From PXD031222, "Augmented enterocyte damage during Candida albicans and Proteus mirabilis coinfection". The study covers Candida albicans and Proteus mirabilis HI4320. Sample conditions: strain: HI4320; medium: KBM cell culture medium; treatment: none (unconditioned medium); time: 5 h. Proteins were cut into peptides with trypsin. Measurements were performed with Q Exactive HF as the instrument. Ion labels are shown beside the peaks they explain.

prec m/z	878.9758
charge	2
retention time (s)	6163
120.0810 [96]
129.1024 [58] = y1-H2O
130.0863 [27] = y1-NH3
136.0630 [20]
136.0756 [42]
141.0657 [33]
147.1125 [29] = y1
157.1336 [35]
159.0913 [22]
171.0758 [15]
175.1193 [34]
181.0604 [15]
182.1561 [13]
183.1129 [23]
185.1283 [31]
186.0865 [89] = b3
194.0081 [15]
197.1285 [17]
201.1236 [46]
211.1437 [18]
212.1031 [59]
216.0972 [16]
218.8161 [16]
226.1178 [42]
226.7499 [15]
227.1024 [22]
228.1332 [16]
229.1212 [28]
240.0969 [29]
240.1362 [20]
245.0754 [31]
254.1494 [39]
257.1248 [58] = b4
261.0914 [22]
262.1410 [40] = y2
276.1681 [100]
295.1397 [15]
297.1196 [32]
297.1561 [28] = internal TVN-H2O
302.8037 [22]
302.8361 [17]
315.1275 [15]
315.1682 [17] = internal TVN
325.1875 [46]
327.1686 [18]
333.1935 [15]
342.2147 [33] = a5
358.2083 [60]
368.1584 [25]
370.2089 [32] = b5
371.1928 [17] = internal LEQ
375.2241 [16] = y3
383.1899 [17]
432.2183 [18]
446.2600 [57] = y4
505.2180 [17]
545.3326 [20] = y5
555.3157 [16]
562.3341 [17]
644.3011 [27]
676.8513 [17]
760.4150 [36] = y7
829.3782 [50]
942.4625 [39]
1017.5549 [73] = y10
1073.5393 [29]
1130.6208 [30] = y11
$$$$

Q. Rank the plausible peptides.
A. GGAALEQLGTVNTVALDK (very high, 99%)
Further peaks fit a co-eluting peptide: TGFYM[Oxidation]SLIGQPDEQR/2 at m/z 879.41, with y1 175.1193, y3 432.2183, y5 644.3011, y7 829.3782, y8 942.4625